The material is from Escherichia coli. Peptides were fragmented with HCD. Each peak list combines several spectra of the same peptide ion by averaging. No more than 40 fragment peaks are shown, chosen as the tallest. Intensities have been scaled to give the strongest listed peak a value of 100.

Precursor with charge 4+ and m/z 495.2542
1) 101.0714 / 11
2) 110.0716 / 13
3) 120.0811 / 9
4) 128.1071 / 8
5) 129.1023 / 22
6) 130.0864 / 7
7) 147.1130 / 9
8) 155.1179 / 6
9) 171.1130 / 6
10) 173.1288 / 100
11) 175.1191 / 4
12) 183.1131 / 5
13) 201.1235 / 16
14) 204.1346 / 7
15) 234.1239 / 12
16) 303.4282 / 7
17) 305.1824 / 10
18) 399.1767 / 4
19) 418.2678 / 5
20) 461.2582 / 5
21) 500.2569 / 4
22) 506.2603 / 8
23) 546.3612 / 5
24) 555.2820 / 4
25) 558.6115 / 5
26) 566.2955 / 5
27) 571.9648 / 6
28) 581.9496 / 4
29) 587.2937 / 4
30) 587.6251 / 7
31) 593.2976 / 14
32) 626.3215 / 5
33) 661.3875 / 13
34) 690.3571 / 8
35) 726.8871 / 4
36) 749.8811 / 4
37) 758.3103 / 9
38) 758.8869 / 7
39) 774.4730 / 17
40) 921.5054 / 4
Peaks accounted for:
ion	m/z
y1 +K	147.1130
y2 +G	204.1346
y3 +T	305.1824
y4 +I	418.2678
y5 +K	546.3612
y6 +D	661.3875
y7 +L	774.4730
y8 +M(ox)	921.5054
y8(2+)	461.2582
y12(2+)	690.3571
y13(2+) +H	758.8869
y13(3+)	506.2603
y14(3+) +F	555.2820
y15(3+) +N	593.2976
y16(3+) +V	626.3215
b2 +TV	201.1235
b14(3+)	558.6115
y1-H2O	129.1023
y1-NH3	130.0864
y13-CH4SO(2+)	726.8871
y13-H2O(2+)	749.8811
b2-H2O	183.1131
a2	173.1288
int NFH	399.1767
H immonium	110.0716
F immonium	120.0811
Potential peptides:
  TVNFHTEEVM(ox)LDKITGK: 0.99
Chemical formula: C86H140N22O29S